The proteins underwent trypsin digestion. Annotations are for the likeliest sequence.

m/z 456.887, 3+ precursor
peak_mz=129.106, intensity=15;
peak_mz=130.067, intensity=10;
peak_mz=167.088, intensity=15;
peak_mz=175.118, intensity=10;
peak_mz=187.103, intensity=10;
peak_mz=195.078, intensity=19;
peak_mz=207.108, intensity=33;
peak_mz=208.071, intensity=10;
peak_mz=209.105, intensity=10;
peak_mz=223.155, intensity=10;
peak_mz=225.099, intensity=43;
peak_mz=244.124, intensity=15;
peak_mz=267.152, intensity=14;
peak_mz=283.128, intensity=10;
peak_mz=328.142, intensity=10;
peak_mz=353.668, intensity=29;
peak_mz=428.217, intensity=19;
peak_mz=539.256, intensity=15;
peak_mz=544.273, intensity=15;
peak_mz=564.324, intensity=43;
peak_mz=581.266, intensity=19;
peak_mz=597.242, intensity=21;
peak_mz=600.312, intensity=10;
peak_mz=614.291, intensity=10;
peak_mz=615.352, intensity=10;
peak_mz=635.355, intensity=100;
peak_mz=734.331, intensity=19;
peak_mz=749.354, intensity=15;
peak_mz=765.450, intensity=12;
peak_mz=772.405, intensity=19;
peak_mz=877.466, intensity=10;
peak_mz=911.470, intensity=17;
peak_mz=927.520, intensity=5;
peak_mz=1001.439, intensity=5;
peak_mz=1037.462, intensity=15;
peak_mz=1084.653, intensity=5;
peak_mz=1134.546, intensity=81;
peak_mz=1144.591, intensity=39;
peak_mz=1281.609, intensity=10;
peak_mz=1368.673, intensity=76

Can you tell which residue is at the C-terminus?
Arginine, symbol R.

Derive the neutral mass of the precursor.
(m/z − 1.00728) × 3 = 1367.639 Da.

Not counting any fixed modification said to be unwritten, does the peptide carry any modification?
Modifications to report: none.

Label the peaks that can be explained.
y(1): 175.12
y(4): 564.32
y(5): 635.36
y(6): 772.41
y(8)^2: 544.27
y(9): 1144.59
y(10): 1281.61
b(2): 225.10
b(5): 597.24

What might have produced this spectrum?
1. SHGWEHAFLER (0.99)